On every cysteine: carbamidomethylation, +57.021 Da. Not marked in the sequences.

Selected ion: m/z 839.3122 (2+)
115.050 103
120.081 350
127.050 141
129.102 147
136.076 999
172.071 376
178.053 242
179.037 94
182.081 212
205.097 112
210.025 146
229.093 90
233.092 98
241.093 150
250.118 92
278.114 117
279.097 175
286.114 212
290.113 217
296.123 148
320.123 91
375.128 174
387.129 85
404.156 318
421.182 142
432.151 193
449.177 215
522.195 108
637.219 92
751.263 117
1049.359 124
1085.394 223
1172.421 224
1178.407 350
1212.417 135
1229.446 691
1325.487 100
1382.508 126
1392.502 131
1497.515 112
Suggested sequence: GGGNYGSGNYNDFGNY and a sodium ion in place of a proton (+21.982 Da), position not fixed by the fragments
Certainty: 0.90
Other possibilities: none close
Measured neutral mass: 1676.610 Da
Fragment assignments:
ion	m/z
y1	182.081
y2	296.123
y5	637.219
y6	751.263
y9	1085.394
y10	1172.421
y11	1229.446
y12	1392.502
b2	115.050
b3	172.071
b4	286.114
b5	449.177
b12	1178.407
b13	1325.487
b14	1382.508
y2-H2O	278.114
y2-NH3	279.097
y11-NH3	1212.417
b5-NH3	432.151
a5	421.182
int. FG	205.097
int. GGN	229.093
Imm-F	120.081
Imm-Y	136.076

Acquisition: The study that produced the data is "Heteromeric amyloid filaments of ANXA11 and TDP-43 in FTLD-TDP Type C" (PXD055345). The sample analysed here came from Homo sapiens. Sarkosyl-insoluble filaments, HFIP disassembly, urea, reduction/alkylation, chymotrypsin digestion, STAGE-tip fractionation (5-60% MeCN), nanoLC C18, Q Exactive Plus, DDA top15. Proteolytic enzyme: chymotrypsin. Spectra were recorded on Q Exactive Plus using HCD fragmentation.